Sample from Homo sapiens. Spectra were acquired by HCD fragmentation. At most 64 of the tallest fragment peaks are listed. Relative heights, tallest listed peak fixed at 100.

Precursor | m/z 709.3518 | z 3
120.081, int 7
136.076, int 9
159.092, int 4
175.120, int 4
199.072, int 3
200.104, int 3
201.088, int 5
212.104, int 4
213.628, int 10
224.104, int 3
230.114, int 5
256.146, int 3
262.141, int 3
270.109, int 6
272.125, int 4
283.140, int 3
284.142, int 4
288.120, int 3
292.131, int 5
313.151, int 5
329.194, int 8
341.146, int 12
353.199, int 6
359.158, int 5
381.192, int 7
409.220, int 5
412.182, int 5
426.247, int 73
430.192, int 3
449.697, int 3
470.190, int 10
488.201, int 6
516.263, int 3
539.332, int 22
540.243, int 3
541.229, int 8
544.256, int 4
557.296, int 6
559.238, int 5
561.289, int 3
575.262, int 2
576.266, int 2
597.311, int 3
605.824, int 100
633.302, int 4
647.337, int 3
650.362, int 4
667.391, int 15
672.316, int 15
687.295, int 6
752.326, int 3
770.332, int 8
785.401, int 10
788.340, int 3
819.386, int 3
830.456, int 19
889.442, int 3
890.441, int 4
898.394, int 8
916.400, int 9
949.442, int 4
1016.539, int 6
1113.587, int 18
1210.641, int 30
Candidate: Q[+0.9840]SAAEAQTQPPWYQLPPGR
Reliability: near certain
Competing matches: none close
Modifications: deamidation on Q1; Chemical formula: C95H140N26O30; Calculated monoisotopic mass: 2125.0229 Da; Explained intensity: 88%; Backbone bonds with an ion: 15 of 18; Measured neutral mass: 2125.034 Da
Peak annotations:
- y1, 175.120
- y3, 329.194
- y4, 426.247
- y4^2+, 213.628
- y5, 539.332
- y6, 667.391
- y7, 830.456
- y8, 1016.539
- y9, 1113.587
- y9^2+, 557.296
- y10, 1210.641
- y10^2+, 605.824
- b3, 288.120
- b4, 359.158
- b5, 488.201
- b6, 559.238
- b7, 687.295
- b8, 788.340
- b9, 916.400
- y4-17, 409.220
- y6-17, 650.362
- y10-17^2+, 597.311
- b2-18, 199.072
- b3-18, 270.109
- b4-18, 341.146
- b5-18, 470.190
- b6-18, 541.229
- b8-18, 770.332
- b9-18, 898.394
- int(AQ), 200.104
- int(AE), 201.088
- int(QT-18), 212.104
- int(QT), 230.114
- int(PW-28), 256.146
- int(AAE), 272.125
- int(PW), 284.142
- int(YQ), 292.131
- int(PPW), 381.192
- int(EAQT), 430.192
- int(PPWY), 544.256
- int(PWYQ), 575.262
- int(PPWYQ), 672.316
- int(PPWYQL), 785.401
- immonium Y, 136.076
- immonium W, 159.092